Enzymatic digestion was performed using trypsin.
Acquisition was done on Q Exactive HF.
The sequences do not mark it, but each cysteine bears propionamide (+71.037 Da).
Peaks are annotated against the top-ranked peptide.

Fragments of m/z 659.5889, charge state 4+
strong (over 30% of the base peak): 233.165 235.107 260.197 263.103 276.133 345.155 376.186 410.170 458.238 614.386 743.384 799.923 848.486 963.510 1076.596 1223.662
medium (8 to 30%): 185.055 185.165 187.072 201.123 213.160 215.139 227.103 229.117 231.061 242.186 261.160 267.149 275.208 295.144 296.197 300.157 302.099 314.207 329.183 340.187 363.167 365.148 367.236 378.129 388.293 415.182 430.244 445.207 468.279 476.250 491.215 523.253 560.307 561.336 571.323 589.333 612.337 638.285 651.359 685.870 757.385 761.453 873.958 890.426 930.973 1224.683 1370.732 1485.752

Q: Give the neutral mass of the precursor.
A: Evaluating 4 × (m/z − 1.00728) gives 2634.326 Da.

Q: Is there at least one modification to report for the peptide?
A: No, none.

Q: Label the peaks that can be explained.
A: 275.208 (y2 +KK); 388.293 (y3 +L); 614.386 (y5 +PE); 761.453 (y6 +F); 848.486 (y7 +S); 963.510 (y8 +D); 1076.596 (y9 +L); 1223.662 (y10 +F); 612.337 (y10++); 1370.732 (y11 +F); 685.870 (y11++); 1485.752 (y12 +D); 743.384 (y12++); 799.923 (y13++ +L); 930.973 (y15++ +DF); 276.133 (b2 +FQ); 363.167 (b3 +S); 476.250 (b4 +I); 589.333 (b5 +L); 890.426 (b8 +ADD); 345.155 (b3-H2O); 458.238 (b4-H2O); 571.323 (b5-H2O); 757.385 (b7-H2O); 561.336 (a5); 187.072 (internal AD); 201.123 (internal SI); 227.103 (internal PE); 229.117 (internal LD); 231.061 (internal DD); 233.165 (internal FL-CO); 235.107 (internal SF); 242.186 (internal LK); 261.160 (internal FL); 263.103 (internal DF); 267.149 (internal FF-CO); 295.144 (internal FF); 296.197 (internal SIL-H2O); 300.157 (internal LAD); 302.099 (internal ADD); 314.207 (internal SIL); 329.183 (internal QSI); 340.187 (internal PEL); 376.186 (internal DFL); 378.129 (internal DDF); 410.170 (internal DFF); 415.182 (internal LADD); 468.279 (internal PELK); 491.215 (internal DDFL); 523.253 (internal FLDF)

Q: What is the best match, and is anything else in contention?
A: FQSILADDFLDFFLDSFPELKK
Estimated probability: 0.99
Runners-up: none close

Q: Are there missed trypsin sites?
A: 1 skipped, after K21.

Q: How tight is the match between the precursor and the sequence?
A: Since the calculated m/z is 659.5887, the error works out to +0.3 ppm.

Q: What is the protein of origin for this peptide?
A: Aminopeptidase B (RNPEP, G3X743), residues 445 to 466 (shared; other genes: 1).